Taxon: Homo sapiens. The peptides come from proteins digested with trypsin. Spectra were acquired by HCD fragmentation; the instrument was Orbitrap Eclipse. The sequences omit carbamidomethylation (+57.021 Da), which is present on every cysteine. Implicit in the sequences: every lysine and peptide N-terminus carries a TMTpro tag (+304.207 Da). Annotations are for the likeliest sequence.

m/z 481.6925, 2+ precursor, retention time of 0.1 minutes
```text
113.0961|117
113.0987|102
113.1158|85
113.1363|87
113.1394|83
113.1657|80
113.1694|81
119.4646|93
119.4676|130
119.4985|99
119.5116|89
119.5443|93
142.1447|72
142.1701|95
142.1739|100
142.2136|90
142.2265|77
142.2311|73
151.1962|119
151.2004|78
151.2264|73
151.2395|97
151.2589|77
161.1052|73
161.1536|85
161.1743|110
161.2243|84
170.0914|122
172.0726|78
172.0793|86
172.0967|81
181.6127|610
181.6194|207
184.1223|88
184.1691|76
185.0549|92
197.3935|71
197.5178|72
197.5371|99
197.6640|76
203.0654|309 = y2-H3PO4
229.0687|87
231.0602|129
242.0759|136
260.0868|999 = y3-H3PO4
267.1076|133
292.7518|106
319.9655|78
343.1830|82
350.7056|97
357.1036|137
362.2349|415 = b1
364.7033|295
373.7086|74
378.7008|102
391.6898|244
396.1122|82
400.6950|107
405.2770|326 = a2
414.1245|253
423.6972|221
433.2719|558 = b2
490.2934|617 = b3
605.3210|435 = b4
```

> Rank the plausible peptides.
GAGDGS(+79.97)D - secure, 98%

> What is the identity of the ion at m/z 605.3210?
The peak at m/z 605.3210 is the ion b4, which here means the first 4 residues (GAGD), charge 1+.

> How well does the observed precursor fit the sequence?
The expected m/z is 481.6930, making the error -1.1 ppm.

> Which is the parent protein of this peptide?
Myosin-9 (MYH9, P35579), residues 1938 to 1944.

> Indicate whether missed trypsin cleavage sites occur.
No missed cleavages.